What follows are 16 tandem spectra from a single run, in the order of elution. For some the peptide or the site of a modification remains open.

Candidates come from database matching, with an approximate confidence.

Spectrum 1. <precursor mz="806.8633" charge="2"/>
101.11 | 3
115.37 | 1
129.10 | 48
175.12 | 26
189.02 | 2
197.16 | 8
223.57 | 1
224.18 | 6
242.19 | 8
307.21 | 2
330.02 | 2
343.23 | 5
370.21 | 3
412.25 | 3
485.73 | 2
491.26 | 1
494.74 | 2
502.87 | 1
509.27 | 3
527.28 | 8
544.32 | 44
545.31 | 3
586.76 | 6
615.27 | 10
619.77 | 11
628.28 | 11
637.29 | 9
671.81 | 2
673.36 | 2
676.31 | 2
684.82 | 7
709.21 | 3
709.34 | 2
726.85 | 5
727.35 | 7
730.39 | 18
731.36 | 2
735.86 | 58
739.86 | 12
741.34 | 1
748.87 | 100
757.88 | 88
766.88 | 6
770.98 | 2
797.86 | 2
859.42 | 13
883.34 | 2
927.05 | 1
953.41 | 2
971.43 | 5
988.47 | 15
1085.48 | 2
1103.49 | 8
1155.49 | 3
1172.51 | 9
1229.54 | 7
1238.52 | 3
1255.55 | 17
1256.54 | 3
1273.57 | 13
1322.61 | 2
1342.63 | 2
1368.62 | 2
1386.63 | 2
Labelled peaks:
101.11  a1
175.12  y1
224.18  b2-H2O
242.19  b2
343.23  b3
370.21  PSGK internal
412.25  b4-H3PO4
485.73  y9-H2O^2
494.74  y9^2
527.28  b5-H3PO4
544.32  y5
586.76  y11-H3PO4^2
637.29  y12-H3PO4^2
673.36  y6
730.39  y7
757.88  prec-H3PO4^2
797.86  prec-H2O^2
859.42  y8
883.34  b7
971.43  b9-H3PO4
988.47  y9
1085.48  y10-H2O
1103.49  y10
1172.51  y11-H3PO4
1273.57  y12-H3PO4
1386.63  y13-H3PO4
Peptide call: KLTS[Phospho]DEEGEPSGKR
Certainty: confident, 99%

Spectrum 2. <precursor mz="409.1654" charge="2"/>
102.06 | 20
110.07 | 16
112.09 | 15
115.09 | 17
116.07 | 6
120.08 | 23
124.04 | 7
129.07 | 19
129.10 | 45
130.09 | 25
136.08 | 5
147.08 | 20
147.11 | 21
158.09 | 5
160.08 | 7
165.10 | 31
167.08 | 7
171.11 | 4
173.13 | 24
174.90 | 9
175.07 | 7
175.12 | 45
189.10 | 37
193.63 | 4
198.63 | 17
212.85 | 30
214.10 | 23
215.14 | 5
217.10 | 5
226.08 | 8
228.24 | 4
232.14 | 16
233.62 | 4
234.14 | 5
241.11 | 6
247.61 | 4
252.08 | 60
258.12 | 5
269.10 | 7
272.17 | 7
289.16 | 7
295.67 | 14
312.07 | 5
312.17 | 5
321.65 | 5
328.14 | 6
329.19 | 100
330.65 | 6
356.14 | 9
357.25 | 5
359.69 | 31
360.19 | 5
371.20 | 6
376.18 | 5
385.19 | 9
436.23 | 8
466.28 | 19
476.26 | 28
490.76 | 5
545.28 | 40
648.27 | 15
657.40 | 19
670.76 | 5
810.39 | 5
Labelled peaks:
112.09  imm R-NH3
120.08  imm F
147.08  a2
158.09  y1-NH3
175.07  b2
175.12  y1
232.14  y2
312.17  y3-NH3
329.19  y3
476.26  y4
545.28  y5-H3PO4
Peptide call: SSS[Phospho]FPGR
Certainty: confident, 98%

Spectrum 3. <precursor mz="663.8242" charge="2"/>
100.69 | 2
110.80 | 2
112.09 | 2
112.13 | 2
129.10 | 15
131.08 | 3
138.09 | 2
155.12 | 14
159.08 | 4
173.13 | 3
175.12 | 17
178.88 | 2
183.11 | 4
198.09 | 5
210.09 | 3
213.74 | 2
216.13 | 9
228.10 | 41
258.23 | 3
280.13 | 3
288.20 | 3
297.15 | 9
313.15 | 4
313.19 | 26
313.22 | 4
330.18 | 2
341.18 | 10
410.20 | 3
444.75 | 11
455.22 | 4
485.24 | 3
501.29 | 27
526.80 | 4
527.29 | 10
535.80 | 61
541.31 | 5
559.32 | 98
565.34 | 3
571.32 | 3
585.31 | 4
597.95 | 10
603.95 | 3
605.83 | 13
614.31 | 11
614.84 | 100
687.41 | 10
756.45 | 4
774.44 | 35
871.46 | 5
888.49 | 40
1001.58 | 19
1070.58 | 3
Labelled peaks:
112.09  imm R-NH3
131.08  a2
159.08  b2
175.12  y1
216.13  SK internal
228.10  b3-H3PO4
288.20  y2
313.19  SKP internal
330.18  NSK internal
341.18  b4-H3PO4
444.75  y8^2
455.22  b5-H3PO4
501.29  y9^2
535.80  y10-H3PO4^2
541.31  y5-H2O
559.32  y5
571.32  y11-H3PO4^2
614.84  prec-H3PO4^2
687.41  y6
756.45  y7-H2O
774.44  y7
871.46  y8-NH3
888.49  y8
1001.58  y9
1070.58  y10-H3PO4
Peptide call: SAS[Phospho]LNSKPSSLR
Certainty: confident, 99%

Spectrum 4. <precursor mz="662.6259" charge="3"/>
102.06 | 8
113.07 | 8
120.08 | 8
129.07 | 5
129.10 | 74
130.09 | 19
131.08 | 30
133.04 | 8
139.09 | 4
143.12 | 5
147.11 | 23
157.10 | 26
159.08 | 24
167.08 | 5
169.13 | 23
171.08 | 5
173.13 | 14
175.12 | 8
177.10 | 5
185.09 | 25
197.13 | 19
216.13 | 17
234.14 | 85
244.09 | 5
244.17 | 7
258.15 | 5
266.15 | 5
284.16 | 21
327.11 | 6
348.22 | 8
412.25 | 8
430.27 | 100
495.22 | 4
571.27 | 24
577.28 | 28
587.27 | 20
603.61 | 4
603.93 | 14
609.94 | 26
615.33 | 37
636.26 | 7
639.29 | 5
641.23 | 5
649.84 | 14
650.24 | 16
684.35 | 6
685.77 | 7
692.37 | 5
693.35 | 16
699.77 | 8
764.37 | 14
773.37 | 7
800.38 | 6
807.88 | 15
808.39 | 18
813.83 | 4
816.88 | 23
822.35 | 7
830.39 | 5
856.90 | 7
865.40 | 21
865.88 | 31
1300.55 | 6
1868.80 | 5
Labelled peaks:
129.10  y1-H2O
130.09  y1-NH3
131.08  a2
133.04  imm C(cam)
147.11  y1
157.10  GV internal
159.08  b2
167.08  SP-H2O internal
169.13  VP-CO internal
185.09  SP internal
197.13  VP internal
216.13  y2-H2O
234.14  y2
266.15  PVS-H2O internal
284.16  PVS internal
412.25  y4-H2O
430.27  y4
609.94  y17^3
615.33  y12^2
649.84  y13-H3PO4^2
693.35  y14-H3PO4^2
773.37  y15-H3PO4^2
816.88  y16-H3PO4^2
822.35  y15^2
865.40  y17-H3PO4^2
865.88  y16^2
Peptide call: ASPSC[Carbamidomethyl]SS[Phospho]PTRDSSGVPVSK
Certainty: fairly confident, 95%

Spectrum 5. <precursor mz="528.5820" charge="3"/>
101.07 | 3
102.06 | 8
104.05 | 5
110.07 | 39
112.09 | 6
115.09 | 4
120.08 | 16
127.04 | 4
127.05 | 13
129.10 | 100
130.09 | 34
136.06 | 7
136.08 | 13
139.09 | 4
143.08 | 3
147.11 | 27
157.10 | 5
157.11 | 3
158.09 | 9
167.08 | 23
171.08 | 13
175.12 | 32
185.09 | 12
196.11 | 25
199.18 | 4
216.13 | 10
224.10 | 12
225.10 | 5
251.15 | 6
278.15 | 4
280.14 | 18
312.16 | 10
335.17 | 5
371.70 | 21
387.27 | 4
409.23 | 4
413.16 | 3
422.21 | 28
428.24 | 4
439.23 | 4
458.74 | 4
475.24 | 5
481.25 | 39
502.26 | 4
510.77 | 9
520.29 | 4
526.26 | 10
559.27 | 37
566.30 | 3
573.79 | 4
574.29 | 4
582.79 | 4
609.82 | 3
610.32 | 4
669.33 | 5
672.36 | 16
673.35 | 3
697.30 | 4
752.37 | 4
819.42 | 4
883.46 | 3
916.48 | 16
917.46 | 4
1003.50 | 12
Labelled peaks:
104.05  imm M
110.07  imm H
120.08  imm F
129.10  y1-H2O
130.09  y1-NH3
147.11  y1
171.08  b2-H3PO4
278.15  y2
280.14  y5^2
335.17  y3
413.16  HSGM internal
422.21  y4
439.23  y12^3
458.74  y8^2
502.26  y9^2
559.27  y5
566.30  y10^2
609.82  y11^2
610.32  y11^2 isotope
672.36  y6
819.42  y7
916.48  y8
1003.50  y9
Peptide call: TS[Phospho]PSKSPFLHSGMK
Certainty: fairly confident, 95%

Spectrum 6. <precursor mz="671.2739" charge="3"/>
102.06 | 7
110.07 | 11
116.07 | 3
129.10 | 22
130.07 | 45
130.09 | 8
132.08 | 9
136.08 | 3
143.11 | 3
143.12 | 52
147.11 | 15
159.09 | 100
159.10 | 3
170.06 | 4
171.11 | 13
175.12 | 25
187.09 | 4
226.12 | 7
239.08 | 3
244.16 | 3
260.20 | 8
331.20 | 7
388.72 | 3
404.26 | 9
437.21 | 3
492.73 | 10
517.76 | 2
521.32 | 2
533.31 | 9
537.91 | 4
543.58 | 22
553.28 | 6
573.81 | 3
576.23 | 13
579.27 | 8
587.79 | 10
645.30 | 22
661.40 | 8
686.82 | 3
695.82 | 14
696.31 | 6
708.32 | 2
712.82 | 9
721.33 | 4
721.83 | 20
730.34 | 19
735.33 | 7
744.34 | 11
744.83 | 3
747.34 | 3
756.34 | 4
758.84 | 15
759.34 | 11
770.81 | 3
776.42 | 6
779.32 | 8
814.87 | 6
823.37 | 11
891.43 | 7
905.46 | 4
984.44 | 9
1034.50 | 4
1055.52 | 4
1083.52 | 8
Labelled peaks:
102.06  imm E
143.12  a2
159.09  imm W
171.11  b2
175.12  y1
331.20  y5^2
388.72  y6^2
404.26  y3
517.76  y8^2
533.31  y4
553.28  y9^2
587.79  y10-H3PO4^2
645.30  y11-H3PO4^2
661.40  y5
695.82  y12-H3PO4^2
744.83  y12^2
776.42  y6
779.32  y13-H3PO4^2
905.46  y7
1034.50  y8
Peptide call: GLWS[Phospho]TDS[Phospho]AEEDKETKR
Certainty: confident, 98%

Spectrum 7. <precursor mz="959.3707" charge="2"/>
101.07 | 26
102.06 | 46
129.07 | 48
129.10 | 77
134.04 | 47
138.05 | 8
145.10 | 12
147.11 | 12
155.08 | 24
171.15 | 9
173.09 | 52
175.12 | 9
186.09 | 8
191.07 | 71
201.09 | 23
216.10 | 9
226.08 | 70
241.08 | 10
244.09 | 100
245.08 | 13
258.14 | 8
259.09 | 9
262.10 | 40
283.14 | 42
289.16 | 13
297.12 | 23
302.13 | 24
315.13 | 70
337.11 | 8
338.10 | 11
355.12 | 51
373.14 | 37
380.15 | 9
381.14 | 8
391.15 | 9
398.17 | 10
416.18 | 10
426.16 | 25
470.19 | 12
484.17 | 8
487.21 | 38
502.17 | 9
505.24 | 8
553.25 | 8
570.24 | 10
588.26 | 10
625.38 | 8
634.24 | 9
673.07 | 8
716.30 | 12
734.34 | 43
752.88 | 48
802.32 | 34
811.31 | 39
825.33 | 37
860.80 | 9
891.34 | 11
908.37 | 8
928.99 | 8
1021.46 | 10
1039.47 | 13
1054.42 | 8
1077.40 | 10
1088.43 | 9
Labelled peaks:
102.06  imm E
134.04  y1
145.10  a2
155.08  b2-H2O
173.09  b2
191.07  y2
244.09  y3-H2O
262.10  y3
297.12  AEN-H2O internal
302.13  b3
315.13  AEN internal
373.14  y4-H2O
391.15  y4
398.17  b4-H2O
416.18  b4
470.19  b5-NH3
487.21  b5
502.17  EENE internal
588.26  b6
634.24  y6
1088.43  y10-H3PO4
Peptide call: TAENATSGET[Phospho]LEENEAGD
Certainty: leaning, 75%
Also possible: TAENATS[Phospho]GETLEENEAGD - doubtful, 20%
The fragments leave the site open.

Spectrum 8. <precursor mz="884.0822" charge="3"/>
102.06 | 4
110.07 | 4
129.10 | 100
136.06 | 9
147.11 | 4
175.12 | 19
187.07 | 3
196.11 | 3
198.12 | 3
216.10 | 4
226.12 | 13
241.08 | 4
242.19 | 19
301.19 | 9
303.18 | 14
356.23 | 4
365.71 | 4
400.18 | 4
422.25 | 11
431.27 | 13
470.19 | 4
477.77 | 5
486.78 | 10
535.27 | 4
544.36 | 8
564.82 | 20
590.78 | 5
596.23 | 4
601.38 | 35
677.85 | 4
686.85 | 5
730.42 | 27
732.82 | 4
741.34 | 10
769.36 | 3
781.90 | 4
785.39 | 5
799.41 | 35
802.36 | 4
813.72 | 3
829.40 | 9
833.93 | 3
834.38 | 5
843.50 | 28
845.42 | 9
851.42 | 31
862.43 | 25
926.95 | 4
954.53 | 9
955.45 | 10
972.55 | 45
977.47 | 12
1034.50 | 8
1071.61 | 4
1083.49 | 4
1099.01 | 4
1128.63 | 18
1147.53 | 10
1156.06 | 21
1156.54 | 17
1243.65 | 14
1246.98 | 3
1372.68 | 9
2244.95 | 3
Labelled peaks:
102.06  imm E
175.12  y1
187.07  EG internal
198.12  PQ-CO internal
216.10  NT internal
226.12  PQ internal
242.19  b2
301.19  y5^2
303.18  y2
356.23  b3
365.71  y6^2
422.25  y7^2
431.27  y3
470.19  PQED internal
477.77  y8-H2O^2
486.78  y8^2
544.36  y4
564.82  y10^2
590.78  b11-H3PO4^2
601.38  y5
677.85  y12-H2O^2
686.85  y12^2
730.42  y6
741.34  b14-H3PO4^2
799.41  y14^2
829.40  b7
833.93  y15-H3PO4^2
843.50  y7
851.42  prec-H3PO4^3
862.43  y16-H3PO4^2
926.95  y17-H3PO4^2
954.53  y8-H2O
955.45  b9-H3PO4
972.55  y8
977.47  y18-H3PO4^2
1034.50  y19-H3PO4^2
1071.61  y9
1083.49  y19^2
1099.01  y20-H3PO4^2
1128.63  y10
1156.06  y21-H3PO4^2
1243.65  y11
Peptide call: IKNENTEGS[Phospho]PQEDGVELEGLKQR
Certainty: confident, 99%

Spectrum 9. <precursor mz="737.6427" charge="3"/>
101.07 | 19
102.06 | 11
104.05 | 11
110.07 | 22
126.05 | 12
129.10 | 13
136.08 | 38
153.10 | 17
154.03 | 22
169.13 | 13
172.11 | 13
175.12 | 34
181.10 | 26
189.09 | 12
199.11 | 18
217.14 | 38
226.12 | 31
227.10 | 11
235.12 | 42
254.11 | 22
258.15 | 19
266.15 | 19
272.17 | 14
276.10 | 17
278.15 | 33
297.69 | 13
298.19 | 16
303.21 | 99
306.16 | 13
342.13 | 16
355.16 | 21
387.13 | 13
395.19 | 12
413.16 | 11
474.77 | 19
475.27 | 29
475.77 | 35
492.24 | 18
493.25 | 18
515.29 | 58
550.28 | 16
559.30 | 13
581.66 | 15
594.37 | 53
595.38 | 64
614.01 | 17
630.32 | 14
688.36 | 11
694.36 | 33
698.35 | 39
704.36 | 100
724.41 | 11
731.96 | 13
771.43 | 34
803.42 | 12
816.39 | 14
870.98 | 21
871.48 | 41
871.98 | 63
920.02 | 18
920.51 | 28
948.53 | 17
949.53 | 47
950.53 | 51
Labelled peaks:
101.07  imm Q
102.06  imm E
136.08  imm Y
175.12  y1
303.21  y2
731.96  prec-NH3^3
771.43  y6
Peptide call: S[Phospho]AYQEYDSDSDVPEELKR
Certainty: doubtful, 20%
Also possible: SAYQEYDSDS[Phospho]DVPEELKR - doubtful, 15%; SAYQEYDS[Phospho]DSDVPEELKR - doubtful, 10%; SAYQEY[Phospho]DSDSDVPEELKR - doubtful, 5%
The fragments leave the site open.

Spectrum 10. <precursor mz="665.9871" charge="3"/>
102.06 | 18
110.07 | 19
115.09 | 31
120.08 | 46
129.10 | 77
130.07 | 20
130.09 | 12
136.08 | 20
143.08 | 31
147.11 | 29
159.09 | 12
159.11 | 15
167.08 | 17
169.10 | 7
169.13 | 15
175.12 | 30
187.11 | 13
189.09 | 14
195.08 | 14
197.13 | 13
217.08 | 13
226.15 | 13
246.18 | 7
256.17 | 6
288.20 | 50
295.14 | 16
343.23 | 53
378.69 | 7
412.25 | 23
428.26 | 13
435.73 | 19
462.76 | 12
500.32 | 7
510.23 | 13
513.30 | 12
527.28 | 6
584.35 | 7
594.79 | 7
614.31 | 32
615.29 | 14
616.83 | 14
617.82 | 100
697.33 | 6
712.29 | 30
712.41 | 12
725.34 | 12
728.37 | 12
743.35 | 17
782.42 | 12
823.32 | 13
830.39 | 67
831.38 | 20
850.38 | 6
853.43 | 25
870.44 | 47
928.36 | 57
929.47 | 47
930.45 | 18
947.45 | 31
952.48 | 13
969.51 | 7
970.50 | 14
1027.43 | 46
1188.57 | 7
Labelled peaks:
102.06  imm E
115.09  a2
129.10  y1-H2O
130.09  y1-NH3
143.08  b2
147.11  y1
159.09  imm W
159.11  VS-CO internal
169.10  VS-H2O internal
169.13  PV-CO internal
187.11  VS internal
189.09  SE-CO internal
197.13  PV internal
217.08  SE internal
246.18  y2
256.17  b3
343.23  y3
412.25  y4-H3PO4
435.73  b8^2
510.23  y4
513.30  b5
527.28  y5-H3PO4
614.31  y6-H3PO4
712.29  y6
743.35  y7-H3PO4
823.32  y7-H2O
830.39  y8-H3PO4
870.44  b8
928.36  y8
952.48  b9-NH3
969.51  b9
1027.43  y9
Peptide call: AALKEWNGVVSESDS[Phospho]PVK
Certainty: confident, 99%

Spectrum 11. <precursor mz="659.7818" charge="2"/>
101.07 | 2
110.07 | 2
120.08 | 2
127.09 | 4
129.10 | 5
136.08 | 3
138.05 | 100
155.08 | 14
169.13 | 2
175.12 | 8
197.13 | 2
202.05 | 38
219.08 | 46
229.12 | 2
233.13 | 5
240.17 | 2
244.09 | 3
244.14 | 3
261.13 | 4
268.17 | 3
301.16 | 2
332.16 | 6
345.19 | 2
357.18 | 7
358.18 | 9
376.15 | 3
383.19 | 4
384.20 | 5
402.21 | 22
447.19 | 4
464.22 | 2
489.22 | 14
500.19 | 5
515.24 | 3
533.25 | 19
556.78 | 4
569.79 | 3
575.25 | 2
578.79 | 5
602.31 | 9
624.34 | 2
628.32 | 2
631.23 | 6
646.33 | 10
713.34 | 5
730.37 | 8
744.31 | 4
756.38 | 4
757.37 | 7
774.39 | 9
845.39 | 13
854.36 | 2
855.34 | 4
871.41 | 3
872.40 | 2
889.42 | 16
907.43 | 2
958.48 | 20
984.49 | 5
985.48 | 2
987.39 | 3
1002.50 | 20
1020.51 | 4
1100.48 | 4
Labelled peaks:
101.07  imm Q
155.08  b2-CH4SO
175.12  y1
219.08  b2
244.14  y2-H3PO4
268.17  b3-CH4SO
332.16  b3
345.19  y3-H3PO4
357.18  LDQ internal
376.15  M[Oxidation]LD internal
383.19  b4-CH4SO
402.21  y4-H3PO4
447.19  b4
500.19  y4
533.25  y5-H3PO4
575.25  b5
631.23  y5
646.33  y6-H3PO4
744.31  y6
774.39  y7-H3PO4
854.36  y7-H2O
855.34  y7-NH3
889.42  y8-H3PO4
987.39  y8
1002.50  y9-H3PO4
1100.48  y9
Peptide call: AM[Oxidation]LDQLMGTS[Phospho]R
Certainty: fairly confident, 90%
Also possible: AM[Oxidation]LDQLMGT[Phospho]SR - doubtful, 10%
The fragments leave the site open.

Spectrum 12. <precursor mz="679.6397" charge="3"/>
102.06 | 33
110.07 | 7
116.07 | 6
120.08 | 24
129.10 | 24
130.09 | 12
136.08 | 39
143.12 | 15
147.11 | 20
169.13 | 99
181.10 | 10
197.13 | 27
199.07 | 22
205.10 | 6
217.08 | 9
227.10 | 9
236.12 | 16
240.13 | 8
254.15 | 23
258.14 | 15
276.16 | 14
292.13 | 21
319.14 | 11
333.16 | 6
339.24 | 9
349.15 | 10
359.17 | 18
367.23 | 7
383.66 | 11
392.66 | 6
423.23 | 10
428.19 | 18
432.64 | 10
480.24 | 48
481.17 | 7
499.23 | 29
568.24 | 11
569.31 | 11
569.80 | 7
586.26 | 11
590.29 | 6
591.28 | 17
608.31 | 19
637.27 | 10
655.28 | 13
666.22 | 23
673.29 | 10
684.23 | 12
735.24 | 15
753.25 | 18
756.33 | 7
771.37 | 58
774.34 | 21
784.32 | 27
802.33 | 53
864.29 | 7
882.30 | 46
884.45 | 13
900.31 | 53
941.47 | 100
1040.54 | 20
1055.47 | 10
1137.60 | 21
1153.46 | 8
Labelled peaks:
102.06  imm E
120.08  imm F
129.10  y1-H2O
130.09  y1-NH3
136.08  imm Y
147.11  y1
169.13  PV-CO internal
197.13  PV internal
199.07  SE-H2O internal
205.10  GF internal
217.08  SE internal
227.10  EP internal
254.15  PVG internal
258.14  y2-H2O
276.16  y2
292.13  YQ internal
333.16  QGF internal
349.15  YQG internal
359.17  b3
367.23  PVGI internal
423.23  y3
428.19  b4-H3PO4
480.24  y4
499.23  b5-H3PO4
569.31  y10^2
586.26  b6-H3PO4
590.29  y5-H2O
591.28  y5-NH3
608.31  y5
666.22  b6-H2O
673.29  b7-H3PO4
684.23  b6
753.25  b7-H2O
771.37  y6
802.33  b8-H3PO4
882.30  b8-H2O
884.45  y7
900.31  b8
941.47  y8
1040.54  y9
1055.47  b11-H3PO4
1137.60  y10
1153.46  b11
Peptide call: RSDS[Phospho]ASSEPVGIYQGFEK
Certainty: fairly confident, 95%

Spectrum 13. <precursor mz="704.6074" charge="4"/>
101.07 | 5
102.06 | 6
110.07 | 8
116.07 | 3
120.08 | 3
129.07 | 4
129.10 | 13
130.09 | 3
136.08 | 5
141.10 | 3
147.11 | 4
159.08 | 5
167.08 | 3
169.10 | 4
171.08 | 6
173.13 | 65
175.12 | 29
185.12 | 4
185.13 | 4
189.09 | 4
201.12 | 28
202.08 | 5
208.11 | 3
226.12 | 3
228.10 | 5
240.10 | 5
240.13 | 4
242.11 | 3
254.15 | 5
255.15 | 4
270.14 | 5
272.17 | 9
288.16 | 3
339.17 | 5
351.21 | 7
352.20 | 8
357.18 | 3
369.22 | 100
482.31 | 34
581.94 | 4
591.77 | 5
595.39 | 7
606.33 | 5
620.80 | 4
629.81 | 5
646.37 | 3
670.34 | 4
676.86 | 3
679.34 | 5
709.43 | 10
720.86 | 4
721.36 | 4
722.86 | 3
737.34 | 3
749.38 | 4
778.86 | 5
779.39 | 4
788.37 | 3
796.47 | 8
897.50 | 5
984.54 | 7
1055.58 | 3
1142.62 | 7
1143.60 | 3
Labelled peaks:
159.08  SA internal
171.08  ST-H2O internal
173.13  a2
175.12  y1
185.12  y3^2
189.09  ST internal
201.12  b2
202.08  SN internal
242.11  PGS internal
255.15  y2-NH3
270.14  b3-H2O
272.17  y2
288.16  b3
351.21  y3-H2O
352.20  y3-NH3
357.18  b4-H2O
369.22  y3
482.31  y4
595.39  y5
670.34  b7
679.34  y27^4
709.43  y6
737.34  b15^2
778.86  b16-H2O^2
796.47  y7
897.50  y8
984.54  y9
1055.58  y10
1142.62  y11
Peptide call: TVSSPPTS[Phospho]PRPGSAATVSASTSNIIPPR
Certainty: tentative, 60%
Also possible: TVSSPPTSPRPGS[Phospho]AATVSASTSNIIPPR - doubtful, 20%; TVSS[Phospho]PPTSPRPGSAATVSASTSNIIPPR - doubtful, 10%
The fragments leave the site open.

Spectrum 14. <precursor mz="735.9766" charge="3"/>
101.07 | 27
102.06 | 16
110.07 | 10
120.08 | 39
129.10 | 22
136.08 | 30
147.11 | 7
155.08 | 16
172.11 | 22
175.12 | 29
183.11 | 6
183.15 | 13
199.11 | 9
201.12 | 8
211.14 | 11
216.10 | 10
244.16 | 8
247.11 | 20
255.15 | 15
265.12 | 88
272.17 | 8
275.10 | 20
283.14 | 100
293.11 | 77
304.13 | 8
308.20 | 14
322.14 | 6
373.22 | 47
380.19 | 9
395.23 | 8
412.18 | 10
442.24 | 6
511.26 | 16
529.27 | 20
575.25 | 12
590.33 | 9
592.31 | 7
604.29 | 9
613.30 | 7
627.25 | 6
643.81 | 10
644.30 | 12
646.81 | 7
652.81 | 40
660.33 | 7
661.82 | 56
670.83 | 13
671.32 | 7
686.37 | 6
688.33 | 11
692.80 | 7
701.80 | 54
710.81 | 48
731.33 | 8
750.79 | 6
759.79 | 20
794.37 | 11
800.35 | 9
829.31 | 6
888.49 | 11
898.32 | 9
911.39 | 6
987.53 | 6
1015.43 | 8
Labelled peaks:
101.07  imm Q
102.06  a1
136.08  imm Y
175.12  y1
265.12  a2
275.10  b2-H2O
283.14  PGQ internal
293.11  b2
308.20  PPL internal
373.22  y3
380.19  PGQP internal
395.23  PPLS internal
442.24  y4-H3PO4
529.27  y5-H3PO4
590.33  PGQPPL internal
627.25  y5
644.30  y6-H3PO4
660.33  a6
688.33  b6
710.81  y13-H3PO4^2
731.33  y7-H3PO4
750.79  y13-H2O^2
759.79  y13^2
829.31  y7
898.32  y8-H3PO4
Peptide call: EYIPGQPPLSQS[Phospho]SDSS[Phospho]PTR
Certainty: leaning, 75%
Also possible: EYIPGQPPLS[Phospho]QSSDSS[Phospho]PTR - doubtful, 15%
The fragments leave the site open.

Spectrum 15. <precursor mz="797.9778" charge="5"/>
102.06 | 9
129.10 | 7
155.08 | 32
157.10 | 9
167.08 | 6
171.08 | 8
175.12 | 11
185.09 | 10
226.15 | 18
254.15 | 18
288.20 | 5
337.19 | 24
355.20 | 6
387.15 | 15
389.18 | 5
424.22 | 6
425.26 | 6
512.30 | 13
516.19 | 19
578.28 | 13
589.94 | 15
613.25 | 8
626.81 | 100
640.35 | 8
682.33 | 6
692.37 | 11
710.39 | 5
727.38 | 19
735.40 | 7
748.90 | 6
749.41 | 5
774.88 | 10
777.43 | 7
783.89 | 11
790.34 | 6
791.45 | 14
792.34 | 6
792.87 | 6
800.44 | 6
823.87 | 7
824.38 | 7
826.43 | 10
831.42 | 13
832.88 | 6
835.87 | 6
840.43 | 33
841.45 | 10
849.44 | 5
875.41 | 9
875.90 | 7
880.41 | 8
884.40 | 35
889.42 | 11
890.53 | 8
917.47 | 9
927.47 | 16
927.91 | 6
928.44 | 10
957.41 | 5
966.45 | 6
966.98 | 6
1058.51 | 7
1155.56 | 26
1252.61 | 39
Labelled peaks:
102.06  imm E
129.10  GV-CO internal
155.08  PG internal
157.10  GV internal
167.08  SP-H2O internal
175.12  y1
185.09  SP internal
254.15  PGV internal
288.20  y2
355.20  PGVT internal
387.15  PSSD internal
425.26  y3
512.30  y4
516.19  PSSDE internal
578.28  y10^2
589.94  y16^3
613.25  PSSDEP internal
626.81  y11^2
640.35  y5
682.33  y12-H2O^2
727.38  y6
783.89  b14-H3PO4^2
790.34  b7-H3PO4
823.87  b14-H2O^2
824.38  b14-H2O^2 isotope
832.88  b14^2
835.87  y15^2
840.43  b15-H3PO4^2
880.41  b15-H2O^2
884.40  y16^2
889.42  b15^2
917.47  b17-H3PO4^2
927.47  y8
927.91  y17^2
966.45  b17^2
1058.51  y9
1155.56  y10
1252.61  y11
Peptide call: NS[Phospho]PVTKT[Phospho]PPRDLPTIPGVTSPSSDEPPMEASQSHLR
Certainty: tentative, 55%
Also possible: NS[Phospho]PVT[Phospho]KTPPRDLPTIPGVTSPSSDEPPMEASQSHLR - doubtful, 15%; NS[Phospho]PVTKTPPRDLPT[Phospho]IPGVTSPSSDEPPMEASQSHLR - doubtful, 10%
The fragments leave the site open.

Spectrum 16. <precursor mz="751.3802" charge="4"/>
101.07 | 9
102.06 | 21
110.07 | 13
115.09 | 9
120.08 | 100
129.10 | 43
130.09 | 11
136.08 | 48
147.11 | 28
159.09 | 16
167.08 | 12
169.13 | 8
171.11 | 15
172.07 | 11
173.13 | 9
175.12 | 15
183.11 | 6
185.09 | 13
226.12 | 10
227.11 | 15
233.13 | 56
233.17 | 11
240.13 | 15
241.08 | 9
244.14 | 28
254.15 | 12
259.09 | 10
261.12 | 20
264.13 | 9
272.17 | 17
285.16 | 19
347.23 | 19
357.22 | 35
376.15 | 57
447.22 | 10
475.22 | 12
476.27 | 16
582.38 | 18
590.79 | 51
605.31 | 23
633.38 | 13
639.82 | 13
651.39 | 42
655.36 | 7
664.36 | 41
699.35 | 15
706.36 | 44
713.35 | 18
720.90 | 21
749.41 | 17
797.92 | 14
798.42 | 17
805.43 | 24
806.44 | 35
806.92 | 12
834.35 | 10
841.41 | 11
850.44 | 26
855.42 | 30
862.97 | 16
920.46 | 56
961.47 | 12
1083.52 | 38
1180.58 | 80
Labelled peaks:
102.06  imm E
120.08  imm F
129.10  y1-H2O
130.09  y1-NH3
136.08  imm Y
147.11  y1
171.11  LG internal
172.07  GN internal
227.11  b2-NH3
233.13  PY-CO internal
241.08  EE-H2O internal
244.14  b2
259.09  EE internal
261.12  PY internal
285.16  LGN internal
347.23  y3
357.22  b3
376.15  PYD internal
475.22  PYDV internal
476.27  y4
582.38  b5
590.79  y10^2
605.31  y5
639.82  b11^2
651.39  b6-H3PO4
664.36  b12-H3PO4^2
706.36  y6
713.35  b12^2
720.90  b13-H3PO4^2
749.41  b14-H3PO4^2
798.42  b14^2
805.43  y7
806.44  b15-H3PO4^2
855.42  b15^2
862.97  b16-H3PO4^2
920.46  y8
1083.52  y9
1180.58  y10
Peptide call: SRLPKS[Phospho]PPYTAFLGNLPYDVTEESIK
Certainty: fairly confident, 95%

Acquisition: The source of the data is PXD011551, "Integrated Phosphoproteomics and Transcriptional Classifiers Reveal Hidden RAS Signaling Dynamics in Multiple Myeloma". The biological source of the sample is Homo sapiens. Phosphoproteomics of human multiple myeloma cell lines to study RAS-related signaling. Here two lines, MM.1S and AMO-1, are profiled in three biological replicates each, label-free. Experimental condition: health: multiple myeloma; strain: AMO-1; extract: phosphopeptide enrichment (Fe3+-IMAC). Digestion of the proteins employed trypsin. The mass spectrometer used was Q Exactive Plus, with HCD as the fragmentation method.